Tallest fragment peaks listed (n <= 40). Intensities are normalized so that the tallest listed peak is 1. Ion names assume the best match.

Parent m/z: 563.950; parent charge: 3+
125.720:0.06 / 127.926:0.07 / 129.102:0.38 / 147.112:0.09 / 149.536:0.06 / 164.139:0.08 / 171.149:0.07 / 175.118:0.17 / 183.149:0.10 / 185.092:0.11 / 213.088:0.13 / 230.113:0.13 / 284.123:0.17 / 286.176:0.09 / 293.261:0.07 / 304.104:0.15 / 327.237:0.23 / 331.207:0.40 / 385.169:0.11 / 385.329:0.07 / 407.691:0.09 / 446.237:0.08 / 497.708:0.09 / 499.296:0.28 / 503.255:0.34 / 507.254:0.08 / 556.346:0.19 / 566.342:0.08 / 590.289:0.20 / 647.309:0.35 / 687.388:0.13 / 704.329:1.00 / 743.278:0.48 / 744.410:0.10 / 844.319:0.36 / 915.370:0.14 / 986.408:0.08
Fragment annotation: 175.118: y1, 230.113: internal TQ, 327.237: b3, 331.207: y3, 407.691: y9-H2O++, 446.237: y4, 503.255: y5, 556.346: b5, 590.289: y6, 647.309: y7, 687.388: b6, 704.329: y8, 744.410: b7
Hits:
  KVVTQMGNQGGSGDGVR: 0.99
Mods: none
Share of listed intensity explained: 50%
Cleavages seen: 11 of 16
Order taken from the database: K1-V3, T4-Q5, N8-Q9, G15-V16

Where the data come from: The sample derives from Maribacter sp. MAR_2009_72. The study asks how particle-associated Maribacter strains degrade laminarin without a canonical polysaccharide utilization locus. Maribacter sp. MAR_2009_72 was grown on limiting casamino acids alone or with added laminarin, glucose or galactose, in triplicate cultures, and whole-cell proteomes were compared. Conditions of this sample: strain: MAR_2009_72 (DSM 29384); material: cells; medium: HaHa_100V with 0.3 g/L casamino acids; treatment: galactose; dose: 2 g/L; time: harvest at OD600 0.25. Protease for the digest: trypsin. Fragmentation: HCD; instrument: Q Exactive HF.